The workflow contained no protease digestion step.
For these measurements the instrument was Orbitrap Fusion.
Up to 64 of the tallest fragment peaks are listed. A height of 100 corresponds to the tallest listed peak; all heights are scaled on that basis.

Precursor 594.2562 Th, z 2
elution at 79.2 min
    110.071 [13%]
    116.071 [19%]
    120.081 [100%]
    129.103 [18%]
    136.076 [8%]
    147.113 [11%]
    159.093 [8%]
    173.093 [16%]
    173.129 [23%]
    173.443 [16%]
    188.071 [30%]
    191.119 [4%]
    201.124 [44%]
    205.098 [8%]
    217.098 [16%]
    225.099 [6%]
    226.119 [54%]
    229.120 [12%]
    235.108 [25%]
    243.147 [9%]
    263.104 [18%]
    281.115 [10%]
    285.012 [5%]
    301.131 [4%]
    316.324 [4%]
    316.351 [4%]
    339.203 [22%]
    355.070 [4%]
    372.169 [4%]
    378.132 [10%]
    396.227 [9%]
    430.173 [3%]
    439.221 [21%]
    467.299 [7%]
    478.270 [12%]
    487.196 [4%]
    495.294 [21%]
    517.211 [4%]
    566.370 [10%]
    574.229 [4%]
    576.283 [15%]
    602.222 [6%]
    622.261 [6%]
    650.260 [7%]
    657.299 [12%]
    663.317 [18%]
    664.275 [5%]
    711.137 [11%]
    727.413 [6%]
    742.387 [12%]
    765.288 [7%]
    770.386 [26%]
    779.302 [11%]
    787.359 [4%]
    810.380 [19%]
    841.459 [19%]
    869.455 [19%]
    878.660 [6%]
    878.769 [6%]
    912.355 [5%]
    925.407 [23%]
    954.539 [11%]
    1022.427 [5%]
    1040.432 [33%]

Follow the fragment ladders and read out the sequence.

Given a precursor m/z of 594.2562 and a charge of 2+, the neutral mass equals 1186.498 Da.

y ions, from the C-terminus, starting at water plus a proton (19.018):
y1 147.113: +128.095 = K
y3 439.221: +292.108 = perhaps E + Y (order unknown)
y4 576.283: +137.062 = H
y5 663.317: +87.034 = S
y6 810.380: +147.063 = F
y7 925.407: +115.027 = D
y8 1040.432: +115.025 = D
MH+ - last y ion: 147.07 = F

b series, N-terminal end first, starting from the mass of a proton (1.007):
b2 263.104: +262.097 = perhaps D + F, or M + M (order unknown)
b3 378.132: +115.028 = D
b? 912.355: +534.223 = a gap, left open
Remaining mass between the last b ion and MH+ - H2O: 257.14 = perhaps E + K, or R + T (order unknown)

The complement of y 439.221 lies 163.06 from b 912.355: Y
The complement of y 147.113 lies 129.04 from b 912.355: E

We match the spectrum to FDDFSHYEK, calculated mass 1186.493 Da.

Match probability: 0.99
Assigned peaks:
- 120.081: imm. F
- 1040.432: y8
- 235.108: a2
- 925.407: y7
- 439.221: y3
- 810.380: y6
- 129.103: y1-H2O
- 263.104: b2
- 663.317: y5
- 576.283: y4
- 110.071: imm. H
- 147.113: y1
- 378.132: b3
- 136.076: imm. Y
- 912.355: b7
- 1022.427: y8-H2O
- 487.196: internal-DFSH
- 372.169: internal-FSH
- 430.173: internal-HYE